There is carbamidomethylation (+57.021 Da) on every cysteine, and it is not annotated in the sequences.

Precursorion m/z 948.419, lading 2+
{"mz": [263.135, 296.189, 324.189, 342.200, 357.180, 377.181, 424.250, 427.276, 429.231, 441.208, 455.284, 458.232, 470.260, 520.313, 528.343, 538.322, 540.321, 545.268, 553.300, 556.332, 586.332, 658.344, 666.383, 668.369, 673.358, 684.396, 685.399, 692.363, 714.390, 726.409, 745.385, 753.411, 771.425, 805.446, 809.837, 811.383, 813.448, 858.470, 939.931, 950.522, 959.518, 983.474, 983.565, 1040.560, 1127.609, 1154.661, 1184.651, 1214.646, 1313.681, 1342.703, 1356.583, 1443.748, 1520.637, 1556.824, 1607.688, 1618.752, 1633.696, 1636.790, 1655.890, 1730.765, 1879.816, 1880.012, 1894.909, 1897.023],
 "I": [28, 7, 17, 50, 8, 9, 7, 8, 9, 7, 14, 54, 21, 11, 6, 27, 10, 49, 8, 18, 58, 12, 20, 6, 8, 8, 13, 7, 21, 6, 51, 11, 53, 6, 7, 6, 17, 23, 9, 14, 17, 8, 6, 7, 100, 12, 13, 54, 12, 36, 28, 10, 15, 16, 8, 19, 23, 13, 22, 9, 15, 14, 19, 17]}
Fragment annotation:
m/z 263.135: y2 +PF
m/z 377.181: y3 +N
m/z 983.474: b8
m/z 1356.583: b11 +EED
m/z 1633.696: b13 +YN
m/z 1730.765: b14 +P
Rank 1: IHHGFLYDEEDYNPF
Estimated confidence: more likely than not, 70%
Also possible: something unlisted [less likely, 30%]
Measured neutral mass: 1894.823 Da

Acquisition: This sample is of Homo sapiens origin. Peptides were generated by digestion with trypsin. Source instrument: timsTOF Pro. Peaks come from MaxQuant's processed lists, in which most multiply charged fragments are given as 1+.